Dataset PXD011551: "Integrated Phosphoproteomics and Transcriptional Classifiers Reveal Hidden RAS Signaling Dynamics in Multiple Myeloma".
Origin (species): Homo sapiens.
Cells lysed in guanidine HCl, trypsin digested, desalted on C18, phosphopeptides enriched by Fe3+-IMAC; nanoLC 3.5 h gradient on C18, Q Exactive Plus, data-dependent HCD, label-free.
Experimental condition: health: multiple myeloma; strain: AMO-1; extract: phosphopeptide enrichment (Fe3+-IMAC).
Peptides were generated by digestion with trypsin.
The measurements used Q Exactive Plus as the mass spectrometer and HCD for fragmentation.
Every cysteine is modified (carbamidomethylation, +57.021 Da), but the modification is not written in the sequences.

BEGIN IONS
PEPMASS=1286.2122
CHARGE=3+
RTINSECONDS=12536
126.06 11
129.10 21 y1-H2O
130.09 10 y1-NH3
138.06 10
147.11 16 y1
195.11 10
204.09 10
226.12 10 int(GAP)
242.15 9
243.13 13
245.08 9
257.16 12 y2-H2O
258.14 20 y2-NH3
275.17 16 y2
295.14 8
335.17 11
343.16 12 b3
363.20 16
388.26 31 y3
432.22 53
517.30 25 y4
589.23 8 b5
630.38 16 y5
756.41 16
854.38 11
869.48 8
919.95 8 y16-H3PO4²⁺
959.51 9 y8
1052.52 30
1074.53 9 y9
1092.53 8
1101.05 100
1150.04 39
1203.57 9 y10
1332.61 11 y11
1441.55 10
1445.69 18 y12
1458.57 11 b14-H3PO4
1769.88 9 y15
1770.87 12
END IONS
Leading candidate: VENMDIS[+79.9663]DEEEGGAPPP[+15.9949]GS[+79.9663]PQVLEEDEAELELQK (low); VENM[+15.9949]DIS[+79.9663]DEEEGGAPPPGS[+79.9663]PQVLEEDEAELELQK (low)
Same sequence; the site is what is uncertain.
Protein: U4/U6.U5 tri-snRNP-associated protein 1 (SART1, O43290)
Position in protein: 468-501